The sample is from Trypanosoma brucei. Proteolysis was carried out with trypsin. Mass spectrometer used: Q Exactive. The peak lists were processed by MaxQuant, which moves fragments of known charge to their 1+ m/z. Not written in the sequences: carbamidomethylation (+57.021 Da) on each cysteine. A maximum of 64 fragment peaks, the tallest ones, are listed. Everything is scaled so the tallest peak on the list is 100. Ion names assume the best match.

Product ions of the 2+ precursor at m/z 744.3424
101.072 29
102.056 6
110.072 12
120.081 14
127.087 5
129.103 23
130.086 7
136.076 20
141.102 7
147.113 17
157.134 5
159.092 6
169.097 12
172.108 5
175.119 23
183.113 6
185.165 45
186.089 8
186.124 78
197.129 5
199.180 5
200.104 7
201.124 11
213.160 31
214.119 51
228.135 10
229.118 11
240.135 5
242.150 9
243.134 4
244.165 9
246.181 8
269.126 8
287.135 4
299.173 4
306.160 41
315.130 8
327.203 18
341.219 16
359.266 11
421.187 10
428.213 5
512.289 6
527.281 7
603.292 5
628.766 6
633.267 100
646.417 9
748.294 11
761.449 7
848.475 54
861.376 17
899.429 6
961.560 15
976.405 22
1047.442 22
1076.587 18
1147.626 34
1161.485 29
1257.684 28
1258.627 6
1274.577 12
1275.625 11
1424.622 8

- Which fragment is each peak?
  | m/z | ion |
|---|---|
| 175.119 | y1 +R |
| 306.160 | y2 +M |
| 421.187 | y3 +D |
| 633.267 | y5 +PD |
| 748.294 | y6 +D |
| 861.376 | y7 +I |
| 976.405 | y8 +D |
| 1047.442 | y9 +A |
| 1161.485 | y10 +N |
| 1274.577 | y11 +L |
| 214.119 | b2 +NV |
| 327.203 | b3 +L |
| 512.289 | b5 +NA |
| 186.124 | a2 |
| 185.165 | VL-CO internal |
| 186.089 | NA internal |
| 201.124 | DI-CO internal |
| 213.160 | VL internal |
| 228.135 | LN internal |
| 229.118 | DI internal |
| 299.173 | LNA internal |

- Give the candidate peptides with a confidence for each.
  NVLNADIDPDDMR (firm)

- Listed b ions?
  b2, b3 and b5.

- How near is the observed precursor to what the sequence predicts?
  Calc. m/z 744.3434, error -1.3 ppm.